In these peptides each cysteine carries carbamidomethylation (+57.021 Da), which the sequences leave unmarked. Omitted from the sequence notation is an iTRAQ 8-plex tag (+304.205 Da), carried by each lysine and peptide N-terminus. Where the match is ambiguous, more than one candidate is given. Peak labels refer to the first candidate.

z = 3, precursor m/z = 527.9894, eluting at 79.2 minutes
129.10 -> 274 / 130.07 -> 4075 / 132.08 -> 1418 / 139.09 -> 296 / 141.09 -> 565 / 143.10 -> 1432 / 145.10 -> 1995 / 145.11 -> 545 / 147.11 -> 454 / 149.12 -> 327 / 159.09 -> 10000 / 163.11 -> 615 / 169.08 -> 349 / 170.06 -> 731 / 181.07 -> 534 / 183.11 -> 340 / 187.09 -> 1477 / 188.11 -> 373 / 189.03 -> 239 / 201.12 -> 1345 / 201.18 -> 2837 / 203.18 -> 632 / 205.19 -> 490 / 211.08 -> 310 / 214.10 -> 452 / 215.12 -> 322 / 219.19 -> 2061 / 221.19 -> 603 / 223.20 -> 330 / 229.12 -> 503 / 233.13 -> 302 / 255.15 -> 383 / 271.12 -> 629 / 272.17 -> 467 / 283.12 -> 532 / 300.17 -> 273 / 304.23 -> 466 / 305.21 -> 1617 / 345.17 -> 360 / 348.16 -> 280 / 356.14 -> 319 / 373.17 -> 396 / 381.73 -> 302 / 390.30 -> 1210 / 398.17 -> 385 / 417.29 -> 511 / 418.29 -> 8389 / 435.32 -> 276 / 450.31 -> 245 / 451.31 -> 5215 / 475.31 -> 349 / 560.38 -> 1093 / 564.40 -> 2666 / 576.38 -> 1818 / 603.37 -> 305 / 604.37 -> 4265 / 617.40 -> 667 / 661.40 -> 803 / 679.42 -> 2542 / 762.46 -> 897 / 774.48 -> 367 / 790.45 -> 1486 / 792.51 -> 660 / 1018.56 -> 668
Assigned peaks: [(451.31, "y1 +K"), (564.40, "y2 +L"), (679.42, "y3 +D"), (792.51, "y4 +L"), (418.29, "b1 +L"), (604.37, "b2 +W"), (790.45, "b3 +W"), (1018.56, "b5 +LD"), (390.30, "a1"), (576.38, "a2"), (762.46, "a3"), (201.12, "int LD-CO"), (229.12, "int LD"), (272.17, "int WL-CO"), (300.17, "int WL"), (345.17, "int WW-CO"), (373.17, "int WW"), (159.09, "immonium W"), (305.21, "tag ion")]
First choice: LWWLDLK (99%)
Molecular formula: C64[13C]14H120N16[15N]2O16
Calculated mass: 1580.9540 Da
Mass error: -4.8 ppm
Explained intensity: 58%
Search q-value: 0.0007
Protein: Hemopexin (HPX, P02790)
Taxon: Homo sapiens
Neutral mass: 1580.946 Da

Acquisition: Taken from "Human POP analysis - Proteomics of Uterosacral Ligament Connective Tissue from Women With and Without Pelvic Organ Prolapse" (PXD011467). Species: Homo sapiens. The study looks for proteins that differ in uterosacral ligament connective tissue between women with pelvic organ prolapse and control women. Tissue from four prolapse patients and four controls was labelled with iTRAQ, and the labelled samples were pooled and analysed together; candidates were checked by western blot. Conditions of this sample: material: uterosacral ligament connective tissue. Peptides were produced with trypsin as the protease. Acquired on Q Exactive.